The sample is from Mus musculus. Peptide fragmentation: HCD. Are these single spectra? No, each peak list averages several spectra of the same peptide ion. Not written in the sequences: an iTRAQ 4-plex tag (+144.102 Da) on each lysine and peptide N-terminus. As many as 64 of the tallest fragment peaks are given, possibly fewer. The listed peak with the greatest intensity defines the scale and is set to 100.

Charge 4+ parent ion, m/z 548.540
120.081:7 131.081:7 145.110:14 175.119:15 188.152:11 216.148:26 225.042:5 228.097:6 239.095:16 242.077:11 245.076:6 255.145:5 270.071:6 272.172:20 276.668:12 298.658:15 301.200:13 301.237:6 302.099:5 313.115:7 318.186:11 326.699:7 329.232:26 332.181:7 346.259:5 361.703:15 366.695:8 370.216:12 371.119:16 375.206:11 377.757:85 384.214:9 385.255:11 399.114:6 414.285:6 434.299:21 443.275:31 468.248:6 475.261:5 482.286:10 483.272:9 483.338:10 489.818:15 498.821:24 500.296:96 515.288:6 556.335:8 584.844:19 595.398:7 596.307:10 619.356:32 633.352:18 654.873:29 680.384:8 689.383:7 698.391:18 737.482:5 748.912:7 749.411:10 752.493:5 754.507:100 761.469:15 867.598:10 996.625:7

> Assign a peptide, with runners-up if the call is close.
AINGPTSAS(ph)GDEIPKLPR 90%; or AINGPTS(ph)ASGDEIPKLPR 5%
Localization is not certain.

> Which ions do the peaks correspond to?
145.110 [cleaved tag]; 175.119 [y1]; 188.152 [a1]; 216.148 [b1]; 245.076 [internal-DE]; 255.145 [y2-NH3]; 272.172 [y2]; 301.237 [a2]; 302.099 [internal-GDE]; 329.232 [b2]; 377.757 [y5^2]; 385.255 [y3]; 434.299 [y6^2]; 443.275 [b3]; 482.286 [b4-H2O]; 483.272 [b4-NH3]; 483.338 [internal-IPK]; 489.818 [y7-H2O^2]; 498.821 [y7^2]; 500.296 [b4]; 556.335 [y8^2]; 584.844 [y9^2]; 619.356 [y10-H3PO4^2]; 654.873 [y11-H3PO4^2]; 680.384 [b6-H2O]; 698.391 [b6]; 737.482 [y5-NH3]; 748.912 [y13-H3PO4^2]; 749.411 [y13-H3PO4^2 iso1]; 754.507 [y5]; 867.598 [y6]

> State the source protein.
RNA-binding protein FXR1 (Fxr1, Q61584), residues 635 to 652.

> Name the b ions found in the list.
b1, b2, b3, b4 and b6.

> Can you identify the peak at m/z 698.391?
At m/z 698.391 the ion is b6, which denotes the first 6 residues (AINGPT), charge 1+.